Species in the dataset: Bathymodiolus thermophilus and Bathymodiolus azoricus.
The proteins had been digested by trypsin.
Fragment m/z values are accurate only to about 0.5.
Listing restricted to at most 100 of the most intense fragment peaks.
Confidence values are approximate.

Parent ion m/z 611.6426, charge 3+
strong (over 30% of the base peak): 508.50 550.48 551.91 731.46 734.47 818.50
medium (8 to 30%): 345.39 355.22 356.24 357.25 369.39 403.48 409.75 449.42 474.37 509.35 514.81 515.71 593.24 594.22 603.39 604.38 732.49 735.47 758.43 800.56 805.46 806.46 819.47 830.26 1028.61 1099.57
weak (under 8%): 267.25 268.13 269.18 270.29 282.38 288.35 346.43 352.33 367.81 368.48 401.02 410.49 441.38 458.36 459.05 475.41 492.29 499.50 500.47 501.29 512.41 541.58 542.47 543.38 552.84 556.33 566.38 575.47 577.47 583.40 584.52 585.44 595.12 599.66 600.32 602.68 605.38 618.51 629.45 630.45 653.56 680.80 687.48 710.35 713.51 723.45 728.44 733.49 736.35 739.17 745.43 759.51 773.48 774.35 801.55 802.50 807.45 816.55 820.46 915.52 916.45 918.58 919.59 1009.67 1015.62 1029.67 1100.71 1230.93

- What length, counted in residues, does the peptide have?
  16 residues long.

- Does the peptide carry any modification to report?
  Yes. Mods: oxidation on M1.

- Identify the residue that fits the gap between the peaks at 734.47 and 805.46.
  The observed gap, 70.99, agrees with the residue mass of alanine (A), 71.04.

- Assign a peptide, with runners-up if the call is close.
  M(ox)EVELLSPIAMEEGLR, near certain, 99%

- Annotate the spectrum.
  270.29 y2-H2O; 288.35 y2; 345.39 y3; 403.48 y7++; 409.75 b7++; 449.42 b8-H2O++; 458.36 b8++; 474.37 y4; 475.41 y4 iso1; 508.50 y9++; 514.81 b9++; 550.48 b10++; 551.91 y10++; 600.32 b5-H2O; 603.39 y5; 604.38 y5 iso1; 618.51 b5; 731.46 b6; 732.49 b6 iso1; 734.47 y6; 735.47 y6 iso1; 773.48 b14++; 800.56 b7-H2O; 801.55 b7-H2O iso1; 805.46 y7; 806.46 y7 iso1; 818.50 b7; 819.47 b7 iso1; 830.26 b15++; 915.52 b8; 916.45 b8 iso1; 918.58 y8; 1015.62 y9; 1028.61 b9; 1029.67 b9 iso1; 1099.57 b10; 1100.71 b10 iso1

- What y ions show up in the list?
  y2, y3, y4, y5, y6, y7, y8, y9 and y10.

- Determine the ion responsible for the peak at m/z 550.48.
  m/z 550.48 is b10++: the first 10 residues (MEVELLSPIA), charge 2+.